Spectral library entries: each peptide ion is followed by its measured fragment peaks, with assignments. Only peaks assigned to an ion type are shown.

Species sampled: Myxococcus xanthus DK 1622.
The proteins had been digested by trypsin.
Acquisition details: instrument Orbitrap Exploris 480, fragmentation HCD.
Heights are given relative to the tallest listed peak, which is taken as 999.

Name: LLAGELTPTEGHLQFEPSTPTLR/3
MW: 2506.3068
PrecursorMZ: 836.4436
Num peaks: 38
258.108 146 int AGE
298.213 110 b3
300.155 79 int GEL
355.237 38 b4
371.192 171 int LAGE
386.224 31 y7^2+
456.282 75 a5
466.268 45 b5-H2O
484.277 162 b5
486.307 101 y4
597.366 52 b6
680.400 45 b7-H2O
698.418 32 b7
741.882 69 y13^2+
771.435 388 y7
806.418 32 y14^2+
856.940 41 y15^2+
896.463 61 y16-H2O^2+
896.953 70 y16-NH3^2+
900.479 104 y8
905.461 999 y16^2+
946.981 46 y17-H2O^2+
955.984 538 y17^2+
1003.525 51 y18-H2O^2+
1004.015 44 y18-NH3^2+
1012.526 321 y18^2+
1047.546 175 y9
1077.049 88 y19^2+
1096.555 51 y20-H2O^2+
1105.562 325 y20^2+
1132.077 53 y21-H2O^2+
1132.567 110 y21-NH3^2+
1141.094 553 y21^2+
1175.606 172 y10
1288.693 115 y11
1425.760 47 y12
1482.765 65 y13
1809.923 80 y16
Match confidence: 99%